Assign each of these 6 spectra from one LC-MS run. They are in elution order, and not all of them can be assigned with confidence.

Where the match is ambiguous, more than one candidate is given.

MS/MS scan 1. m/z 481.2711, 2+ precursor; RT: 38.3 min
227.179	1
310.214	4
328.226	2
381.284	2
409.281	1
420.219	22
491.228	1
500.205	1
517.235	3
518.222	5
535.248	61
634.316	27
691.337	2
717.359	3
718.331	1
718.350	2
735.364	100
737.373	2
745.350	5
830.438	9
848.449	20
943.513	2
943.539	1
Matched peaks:
y4: 420.219
y5 +N(+0.98): 535.248
y6 +V: 634.316
y7 +T: 735.364
y8 +L: 848.449
b3 +ILT: 328.226
y5-H2O: 517.235
y5-NH3: 518.222
y7-H2O: 717.359
y7-NH3: 718.331
y8-H2O: 830.438
b3-H2O: 310.214
b4-H2O: 409.281
Sequences that fit:
1) ILTVN(+0.98)GTSR (99%)
Error: +3.8 ppm
Share of listed intensity explained: 93%
Backbone bonds with an ion: 5 of 8

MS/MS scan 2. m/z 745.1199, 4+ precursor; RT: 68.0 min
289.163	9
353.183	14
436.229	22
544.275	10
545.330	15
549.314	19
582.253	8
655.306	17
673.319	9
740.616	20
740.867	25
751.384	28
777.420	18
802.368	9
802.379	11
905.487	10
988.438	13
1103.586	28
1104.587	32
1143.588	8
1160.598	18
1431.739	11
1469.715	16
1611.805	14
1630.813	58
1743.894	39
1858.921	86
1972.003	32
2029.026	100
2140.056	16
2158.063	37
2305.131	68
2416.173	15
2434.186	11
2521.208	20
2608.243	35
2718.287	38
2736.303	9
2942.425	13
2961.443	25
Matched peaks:
y5: 545.330
y14++: 751.384
y15 +E: 1630.813
y16 +L: 1743.894
y17 +D: 1858.921
y18 +L: 1972.003
y19 +G: 2029.026
y20 +E: 2158.063
y21 +F: 2305.131
y22 +E: 2434.186
y23 +S: 2521.208
y24 +S: 2608.243
y25 +Q: 2736.303
b5: 544.275
b6 +E: 673.319
y20-H2O: 2140.056
y22-H2O: 2416.173
y25-H2O: 2718.287
b3-NH3: 353.183
b6-H2O: 655.306
b7-H2O: 802.368
b9-H2O: 988.438
prec-H2O++++: 740.616
prec-NH3++++: 740.867
Sequences that fit:
1) QLQSSEFEGLDLEAGHFTEGKEPTTVK (99%)
Error: +5.1 ppm
Share of listed intensity explained: 73%
Backbone bonds with an ion: 13 of 26

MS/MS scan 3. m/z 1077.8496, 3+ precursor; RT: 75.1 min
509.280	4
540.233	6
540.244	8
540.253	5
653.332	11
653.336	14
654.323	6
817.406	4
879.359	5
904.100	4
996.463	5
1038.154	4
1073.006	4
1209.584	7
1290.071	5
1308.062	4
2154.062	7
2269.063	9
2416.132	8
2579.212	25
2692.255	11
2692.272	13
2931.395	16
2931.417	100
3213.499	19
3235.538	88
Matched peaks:
y18: 2154.062
y19 +D: 2269.063
y20 +F: 2416.132
y21 +Y: 2579.212
y22 +I: 2692.272
y25 +PAA: 2931.417
b7: 540.244
b8 +I: 653.332
Sequences that fit:
1) GGGEPAAIYFDNSQTGWYLGMDK(+57.02)DGQLKR (15%)
2) GGGEPAAIYFDNSQTGWYLGMDKDGQLK(+57.02)R (15%)
3) something unlisted (70%)
Localization is not certain.

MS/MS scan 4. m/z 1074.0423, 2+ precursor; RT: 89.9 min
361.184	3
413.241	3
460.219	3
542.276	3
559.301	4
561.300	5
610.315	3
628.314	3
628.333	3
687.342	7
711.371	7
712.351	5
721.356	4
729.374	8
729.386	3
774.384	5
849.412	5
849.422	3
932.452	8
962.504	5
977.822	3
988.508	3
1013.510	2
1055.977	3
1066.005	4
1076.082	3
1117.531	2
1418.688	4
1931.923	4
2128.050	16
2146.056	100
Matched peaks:
y6: 721.356
y7 +Q: 849.422
y8 +I: 962.504
b4: 460.219
b5 +V: 559.301
b6 +Q: 687.342
b7 +S: 774.384
Sequences that fit:
1) ITMNVQSFDFIQNGEVFR picked at isotope +2 (90%)
Share of listed intensity explained: 13%
Backbone bonds with an ion: 7 of 17
Protein: Uncharacterized protein (A0A6M4B9R5)
Position in protein: 25-42

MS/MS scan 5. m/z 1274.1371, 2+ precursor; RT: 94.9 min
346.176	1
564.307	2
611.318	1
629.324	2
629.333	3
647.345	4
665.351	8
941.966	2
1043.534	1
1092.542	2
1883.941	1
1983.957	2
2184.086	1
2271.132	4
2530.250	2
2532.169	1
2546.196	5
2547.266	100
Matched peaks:
y16++: 941.966
y17 +T: 1983.957
y19 +VT: 2184.086
y19++: 1092.542
y20 +S: 2271.132
b5: 564.307
b6 +T: 665.351
b3-H2O: 346.176
b6-H2O: 647.345
prec: 2547.266
Sequences that fit:
1) YLSVTTPYGISVSDWIEQTYPK (60%)
2) something unlisted (40%)

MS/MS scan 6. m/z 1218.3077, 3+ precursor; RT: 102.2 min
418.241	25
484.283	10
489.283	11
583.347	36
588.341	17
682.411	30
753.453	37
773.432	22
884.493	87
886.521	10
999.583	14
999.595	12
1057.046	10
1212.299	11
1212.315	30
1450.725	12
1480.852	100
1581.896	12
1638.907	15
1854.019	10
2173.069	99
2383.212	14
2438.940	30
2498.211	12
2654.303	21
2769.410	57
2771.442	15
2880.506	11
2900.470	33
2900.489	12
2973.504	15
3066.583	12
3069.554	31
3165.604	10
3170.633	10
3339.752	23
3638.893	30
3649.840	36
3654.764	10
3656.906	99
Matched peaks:
y4: 418.241
y5 +A: 489.283
y6 +V: 588.341
y8 +NA: 773.432
y9 +I: 886.521
y10 +L: 999.595
y15: 1480.852
y16 +T: 1581.896
y17 +G: 1638.907
y19 +TN: 1854.019
y27: 2769.410
y28 +M: 2900.470
y28++: 1450.725
y33: 3339.752
b5: 484.283
b6 +V: 583.347
b7 +V: 682.411
b8 +A: 753.453
b9 +M: 884.493
b21: 2173.069
b23 +PI: 2383.212
b24 +D: 2498.211
b26 +GV: 2654.303
b28 +LI: 2880.506
prec-H2O+++: 1212.299
Sequences that fit:
1) DVVGLVVAMPDGSK(+57.02)ITC(+57.02)TNGTPIDGVLINAVASVGR (65%)
2) DVVGLVVAMPD(+57.02)GSKITC(+57.02)TNGTPIDGVLINAVASVGR (5%)
3) something unlisted (30%)
Localization is not certain.

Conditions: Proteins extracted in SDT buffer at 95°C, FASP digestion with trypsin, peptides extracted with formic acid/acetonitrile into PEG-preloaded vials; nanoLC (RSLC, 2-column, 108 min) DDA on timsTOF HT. The proteins underwent trypsin digestion. Recorded on timsTOF HT.